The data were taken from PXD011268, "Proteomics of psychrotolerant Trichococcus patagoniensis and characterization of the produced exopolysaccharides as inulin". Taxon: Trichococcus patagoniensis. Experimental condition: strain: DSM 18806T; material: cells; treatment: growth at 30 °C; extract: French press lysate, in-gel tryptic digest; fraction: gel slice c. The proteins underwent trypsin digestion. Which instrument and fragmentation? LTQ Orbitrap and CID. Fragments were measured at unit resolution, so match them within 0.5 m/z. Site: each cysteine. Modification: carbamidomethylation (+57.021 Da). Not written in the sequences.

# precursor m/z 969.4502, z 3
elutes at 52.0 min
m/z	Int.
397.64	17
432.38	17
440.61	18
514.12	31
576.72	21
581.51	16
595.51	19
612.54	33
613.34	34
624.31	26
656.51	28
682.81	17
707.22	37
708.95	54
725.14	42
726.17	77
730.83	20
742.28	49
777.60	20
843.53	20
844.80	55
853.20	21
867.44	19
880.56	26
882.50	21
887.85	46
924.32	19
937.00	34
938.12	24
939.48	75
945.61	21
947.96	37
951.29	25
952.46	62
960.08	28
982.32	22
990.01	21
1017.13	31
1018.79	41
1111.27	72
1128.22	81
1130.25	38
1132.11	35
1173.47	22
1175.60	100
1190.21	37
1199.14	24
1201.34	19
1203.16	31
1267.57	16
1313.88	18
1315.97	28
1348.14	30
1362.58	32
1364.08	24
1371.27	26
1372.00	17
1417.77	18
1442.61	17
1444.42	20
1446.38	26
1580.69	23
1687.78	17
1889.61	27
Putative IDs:
1. MIQALQNFWADQGCLLM(ox)QSYDTEK (confidence 90%)
Bonds covered: 11 of 23
Species: Trichococcus patagoniensis
Observed mass: 2905.329 Da
Residues the ladder does not order: M1-Q3, A4-L5, N7-W9, D11-Q12, G13-L15, S19-T22, E23-K24
Annotation:
730.83: y12++
742.28: y6
853.20: y7-NH3
887.85: y15++
945.61: b16++
1017.13: y8
1018.79: b17++
1111.27: y18++
1130.25: y9
1132.11: b9
1175.60: y19++
1203.16: b10
1267.57: y21++
1315.97: b22++
1371.27: b23-H2O++
1446.38: b12
1889.61: b16